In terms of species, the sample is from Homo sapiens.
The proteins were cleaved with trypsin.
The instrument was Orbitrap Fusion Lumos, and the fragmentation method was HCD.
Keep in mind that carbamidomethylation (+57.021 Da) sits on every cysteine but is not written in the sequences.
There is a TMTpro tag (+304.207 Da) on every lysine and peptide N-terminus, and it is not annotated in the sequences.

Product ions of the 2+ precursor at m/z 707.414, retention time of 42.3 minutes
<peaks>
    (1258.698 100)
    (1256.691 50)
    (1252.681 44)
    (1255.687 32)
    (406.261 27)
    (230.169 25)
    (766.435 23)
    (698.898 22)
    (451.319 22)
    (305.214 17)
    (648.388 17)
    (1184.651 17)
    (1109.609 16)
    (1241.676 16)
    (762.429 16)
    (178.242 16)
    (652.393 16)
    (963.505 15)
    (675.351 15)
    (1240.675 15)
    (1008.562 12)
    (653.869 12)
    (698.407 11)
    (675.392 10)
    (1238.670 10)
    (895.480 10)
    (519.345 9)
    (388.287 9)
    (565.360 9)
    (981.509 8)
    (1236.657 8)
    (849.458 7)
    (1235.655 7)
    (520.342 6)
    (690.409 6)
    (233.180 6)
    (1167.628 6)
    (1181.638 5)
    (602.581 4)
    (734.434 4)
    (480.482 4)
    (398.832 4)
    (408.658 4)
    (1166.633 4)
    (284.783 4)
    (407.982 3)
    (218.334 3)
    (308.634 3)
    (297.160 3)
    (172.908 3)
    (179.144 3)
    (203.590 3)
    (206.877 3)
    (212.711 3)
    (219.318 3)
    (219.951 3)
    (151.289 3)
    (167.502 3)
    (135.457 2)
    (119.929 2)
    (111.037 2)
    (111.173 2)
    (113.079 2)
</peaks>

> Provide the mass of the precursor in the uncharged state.
1412.813 Da, where the mass equals 2 times (m/z − 1.00728).

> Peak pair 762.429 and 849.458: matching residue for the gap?
The peaks are 87.029 apart, matching serine (S) with residue mass 87.032.

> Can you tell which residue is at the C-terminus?
Lysine, written K.

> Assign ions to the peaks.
{"y1 +K": 451.319, "y2 +N": 565.360, "y3 +S": 652.393, "y4 +N": 766.435, "y5 +E": 895.480, "y6 +L": 1008.562, "b1 +T": 406.261, "b2 +L": 519.345, "b3 +E": 648.388, "b4 +N": 762.429, "b5 +S": 849.458, "b6 +N": 963.505, "a4": 734.434, "prec-H2O²⁺": 698.407, "prec-NH3²⁺": 698.898, "tag ion": 305.214}

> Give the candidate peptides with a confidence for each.
TLENSNK
Assignment confidence: very strong, 99%
Next best: none found

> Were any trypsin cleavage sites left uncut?
No site was missed.

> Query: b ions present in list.
b1, b2, b3, b4, b5 and b6.